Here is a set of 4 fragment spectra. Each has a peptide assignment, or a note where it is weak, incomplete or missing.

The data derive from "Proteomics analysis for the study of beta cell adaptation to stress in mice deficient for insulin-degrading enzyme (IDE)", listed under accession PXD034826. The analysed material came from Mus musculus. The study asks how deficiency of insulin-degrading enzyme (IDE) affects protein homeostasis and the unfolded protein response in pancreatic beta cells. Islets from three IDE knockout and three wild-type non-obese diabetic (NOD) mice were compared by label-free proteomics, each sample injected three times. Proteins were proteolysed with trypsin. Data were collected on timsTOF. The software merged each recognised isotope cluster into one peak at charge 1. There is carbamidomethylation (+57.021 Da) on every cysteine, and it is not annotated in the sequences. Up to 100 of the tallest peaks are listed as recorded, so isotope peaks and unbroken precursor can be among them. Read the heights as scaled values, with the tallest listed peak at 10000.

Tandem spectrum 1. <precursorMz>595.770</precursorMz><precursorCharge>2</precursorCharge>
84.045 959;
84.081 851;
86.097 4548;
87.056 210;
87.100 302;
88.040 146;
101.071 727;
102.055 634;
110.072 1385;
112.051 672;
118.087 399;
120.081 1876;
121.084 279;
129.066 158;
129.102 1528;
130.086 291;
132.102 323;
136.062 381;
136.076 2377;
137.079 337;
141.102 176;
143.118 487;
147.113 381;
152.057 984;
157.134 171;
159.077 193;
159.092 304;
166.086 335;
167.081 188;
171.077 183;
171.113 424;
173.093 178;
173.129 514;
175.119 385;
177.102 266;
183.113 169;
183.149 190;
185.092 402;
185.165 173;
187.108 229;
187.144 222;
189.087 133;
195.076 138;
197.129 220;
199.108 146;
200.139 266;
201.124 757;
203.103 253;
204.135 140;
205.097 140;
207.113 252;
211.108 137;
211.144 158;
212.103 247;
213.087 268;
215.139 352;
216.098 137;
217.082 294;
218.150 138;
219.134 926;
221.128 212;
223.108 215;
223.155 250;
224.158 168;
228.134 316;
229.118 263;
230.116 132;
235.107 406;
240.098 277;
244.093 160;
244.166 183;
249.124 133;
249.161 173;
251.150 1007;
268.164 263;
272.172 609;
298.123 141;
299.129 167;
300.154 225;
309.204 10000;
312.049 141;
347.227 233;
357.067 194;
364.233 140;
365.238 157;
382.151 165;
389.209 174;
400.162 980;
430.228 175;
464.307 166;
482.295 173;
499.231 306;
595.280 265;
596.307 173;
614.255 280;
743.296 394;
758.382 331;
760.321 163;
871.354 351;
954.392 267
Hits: {"DFHVDEQTTV": "strong, 90%"}
Modified residues: none | Taxon: Bos taurus
Interpreted peaks: 84.045 = immonium E-H2O, 88.040 = a1+, 101.071 = immonium Q, 102.055 = immonium E, 110.072 = immonium H, 118.087 = y1+, 120.081 = immonium F, 121.084 = immonium F M+1, 201.124 = y2-H2O+, 219.134 = y2+, 235.107 = a2+, 382.151 = b3-H2O+, 400.162 = b3+, 430.228 = y4-H2O+, 499.231 = b4+, 614.255 = b5+, 743.296 = b6+, 871.354 = b7+, 954.392 = b8-H2O+

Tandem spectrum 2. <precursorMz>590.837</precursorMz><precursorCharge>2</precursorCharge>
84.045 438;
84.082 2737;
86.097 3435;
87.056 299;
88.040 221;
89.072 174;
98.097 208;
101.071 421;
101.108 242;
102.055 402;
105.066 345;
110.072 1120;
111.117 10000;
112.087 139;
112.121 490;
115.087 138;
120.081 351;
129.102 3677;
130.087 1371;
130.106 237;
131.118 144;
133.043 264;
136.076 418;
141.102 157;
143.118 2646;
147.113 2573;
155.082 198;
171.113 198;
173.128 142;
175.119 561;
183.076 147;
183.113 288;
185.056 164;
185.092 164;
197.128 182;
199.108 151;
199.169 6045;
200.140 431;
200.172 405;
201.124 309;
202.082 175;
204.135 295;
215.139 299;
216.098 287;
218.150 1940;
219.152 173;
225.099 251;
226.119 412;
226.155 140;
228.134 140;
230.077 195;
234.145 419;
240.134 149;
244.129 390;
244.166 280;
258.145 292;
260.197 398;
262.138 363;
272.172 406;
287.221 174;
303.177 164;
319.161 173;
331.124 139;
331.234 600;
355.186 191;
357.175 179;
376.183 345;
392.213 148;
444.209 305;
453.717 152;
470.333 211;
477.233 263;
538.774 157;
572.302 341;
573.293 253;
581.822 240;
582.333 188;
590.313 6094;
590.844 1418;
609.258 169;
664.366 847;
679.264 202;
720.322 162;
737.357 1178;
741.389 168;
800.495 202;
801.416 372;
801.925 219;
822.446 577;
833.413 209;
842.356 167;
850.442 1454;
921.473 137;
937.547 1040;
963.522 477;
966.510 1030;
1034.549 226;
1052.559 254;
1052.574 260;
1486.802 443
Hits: {"KDHENIIIAK": "very strong, 99%"}
Modified residues: none | Taxon: Mus musculus
Interpreted peaks: 84.045 = immonium E-H2O, 84.082 = immonium K-NH3, 86.097 = immonium L/I, 87.056 = immonium N, 88.040 = immonium D, 101.108 = a1+, 102.055 = immonium E, 110.072 = immonium H, 129.102 = y1-H2O+, 130.087 = y1-NH3+, 130.106 = y1-H2O+ M+1, 147.113 = y1+, 200.140 = y2-H2O+, 201.124 = y2-NH3+, 218.150 = y2+, 219.152 = y2+ M+1, 226.119 = b2-H2O+, 244.129 = b2+, 331.234 = y3+, 357.175 = internal ENI, 737.357 = b6+, 800.495 = y7+, 822.446 = a7+, 833.413 = b7-NH3+, 850.442 = b7+, 937.547 = y8+, 963.522 = b8+, 1052.574 = y9+

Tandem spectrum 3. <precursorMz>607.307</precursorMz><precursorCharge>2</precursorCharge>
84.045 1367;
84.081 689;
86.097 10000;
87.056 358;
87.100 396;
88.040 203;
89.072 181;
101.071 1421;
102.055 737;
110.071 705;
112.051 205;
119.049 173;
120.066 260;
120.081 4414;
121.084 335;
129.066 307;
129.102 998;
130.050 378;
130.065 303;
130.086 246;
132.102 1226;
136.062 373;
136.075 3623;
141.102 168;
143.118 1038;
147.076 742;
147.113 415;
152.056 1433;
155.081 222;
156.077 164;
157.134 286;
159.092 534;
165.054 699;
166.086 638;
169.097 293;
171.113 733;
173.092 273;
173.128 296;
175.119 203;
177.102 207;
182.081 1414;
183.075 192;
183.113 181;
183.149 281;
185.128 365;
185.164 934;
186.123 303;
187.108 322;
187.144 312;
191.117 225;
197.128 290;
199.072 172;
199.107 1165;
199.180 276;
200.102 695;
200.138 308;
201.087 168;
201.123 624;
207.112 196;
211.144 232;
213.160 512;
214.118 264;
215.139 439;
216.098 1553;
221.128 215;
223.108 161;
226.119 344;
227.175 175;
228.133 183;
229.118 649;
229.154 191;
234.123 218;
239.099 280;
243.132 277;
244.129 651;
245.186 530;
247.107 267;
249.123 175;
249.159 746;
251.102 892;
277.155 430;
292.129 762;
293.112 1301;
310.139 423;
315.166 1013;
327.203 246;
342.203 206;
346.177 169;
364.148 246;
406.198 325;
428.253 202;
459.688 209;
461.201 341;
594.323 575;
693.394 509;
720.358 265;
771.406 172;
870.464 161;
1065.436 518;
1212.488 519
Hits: {"TNVLYELAQY": "strong, 85%"}
Modified residues: none | Taxon: Mus musculus
Interpreted peaks: 84.045 = immonium E-H2O, 86.097 = immonium L/I, 87.056 = immonium N, 87.100 = immonium L/I M+1, 101.071 = immonium Q, 102.055 = immonium E, 136.075 = immonium Y, 182.081 = y1+, 199.072 = b2-NH3+, 216.098 = b2+, 292.129 = y2-H2O+, 293.112 = y2-NH3+, 310.139 = y2+, 315.166 = b3+, 327.203 = internal NVL, 364.148 = y3-NH3+, 406.198 = internal LYE, 428.253 = b4+, 720.358 = b6+

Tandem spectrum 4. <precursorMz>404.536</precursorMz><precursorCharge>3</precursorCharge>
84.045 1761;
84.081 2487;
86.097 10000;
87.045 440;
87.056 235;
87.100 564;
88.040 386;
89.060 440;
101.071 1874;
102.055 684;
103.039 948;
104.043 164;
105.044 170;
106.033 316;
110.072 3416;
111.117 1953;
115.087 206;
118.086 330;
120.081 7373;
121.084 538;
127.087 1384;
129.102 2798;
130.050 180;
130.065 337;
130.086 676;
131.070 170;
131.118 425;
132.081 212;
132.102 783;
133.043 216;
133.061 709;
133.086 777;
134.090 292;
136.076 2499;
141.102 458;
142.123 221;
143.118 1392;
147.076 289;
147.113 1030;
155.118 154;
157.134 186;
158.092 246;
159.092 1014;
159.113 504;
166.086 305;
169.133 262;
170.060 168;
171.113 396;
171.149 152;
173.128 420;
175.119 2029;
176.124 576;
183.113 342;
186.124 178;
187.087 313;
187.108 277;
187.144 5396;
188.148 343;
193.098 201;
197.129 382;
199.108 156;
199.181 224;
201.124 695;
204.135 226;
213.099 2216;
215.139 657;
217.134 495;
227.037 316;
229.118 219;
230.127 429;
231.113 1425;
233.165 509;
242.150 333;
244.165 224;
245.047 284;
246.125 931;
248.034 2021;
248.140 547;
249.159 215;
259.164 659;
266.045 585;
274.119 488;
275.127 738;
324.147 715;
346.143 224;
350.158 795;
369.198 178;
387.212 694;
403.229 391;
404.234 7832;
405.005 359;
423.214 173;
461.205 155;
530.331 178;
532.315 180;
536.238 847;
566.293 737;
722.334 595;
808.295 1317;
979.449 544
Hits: {"TLQFSVWHHG": "moderate, 80%"}
Interpreted peaks: 84.045 = immonium Q-NH3, 86.097 = immonium L/I, 87.100 = immonium L/I M+1, 101.071 = immonium Q, 110.072 = immonium H, 120.081 = immonium F, 121.084 = immonium F M+1, 159.092 = immonium W, 159.113 = internal SV-CO, 187.108 = internal SV, 187.144 = a2+, 188.148 = a2+ M+1, 197.129 = b2-H2O+, 213.099 = y2+, 215.139 = b2+, 242.150 = internal LQ, 275.127 = internal HH, 324.147 = internal WH, 350.158 = y3+, 423.214 = internal VWH, 461.205 = internal WHH, 536.238 = y4+, 722.334 = y6+, 979.449 = y8-H2O+